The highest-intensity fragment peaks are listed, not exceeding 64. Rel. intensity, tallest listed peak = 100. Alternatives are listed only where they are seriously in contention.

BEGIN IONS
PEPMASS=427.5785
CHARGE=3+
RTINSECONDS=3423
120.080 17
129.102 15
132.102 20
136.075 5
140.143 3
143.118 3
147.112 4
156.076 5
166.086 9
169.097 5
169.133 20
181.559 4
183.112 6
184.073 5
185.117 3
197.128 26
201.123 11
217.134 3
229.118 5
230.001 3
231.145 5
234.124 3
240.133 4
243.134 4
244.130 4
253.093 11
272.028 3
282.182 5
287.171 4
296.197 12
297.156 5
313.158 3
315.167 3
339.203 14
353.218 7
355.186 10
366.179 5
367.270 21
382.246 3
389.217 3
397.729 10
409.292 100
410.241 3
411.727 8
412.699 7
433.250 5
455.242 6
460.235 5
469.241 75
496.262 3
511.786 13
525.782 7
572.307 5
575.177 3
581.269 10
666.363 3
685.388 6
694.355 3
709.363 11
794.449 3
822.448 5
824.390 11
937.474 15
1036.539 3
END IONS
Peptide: LDKSQIHDIVL - almost certain, 99%
Chemical formula: C57H97N15O18
Monoisotopic mass: 1279.7136 Da
Mass error: +0.1 ppm
Matched intensity: 30%
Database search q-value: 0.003
Observed mass: 1279.714 Da
Order not fixed by the main ion series: L1-D2, K3-Q5
Marked peaks:
* 132.102 = y1
* 229.118 = b2
* 572.307 = b5
* 685.388 = b6
* 822.448 = b7
* 411.727 = b7 2+
* 937.474 = b8
* 469.241 = b8 2+
* 525.782 = b9 2+
* 410.241 = y7-H2O 2+
* 339.203 = b3-H2O
* 460.235 = b8-H2O 2+
* 201.123 = a2
* 794.449 = a7
* 366.179 = int IHD

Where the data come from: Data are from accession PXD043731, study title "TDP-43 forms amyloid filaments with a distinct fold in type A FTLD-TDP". Organism: Homo sapiens. Enzyme used for proteolysis: chymotrypsin. Fragment spectra were generated by HCD and measured on Orbitrap Eclipse.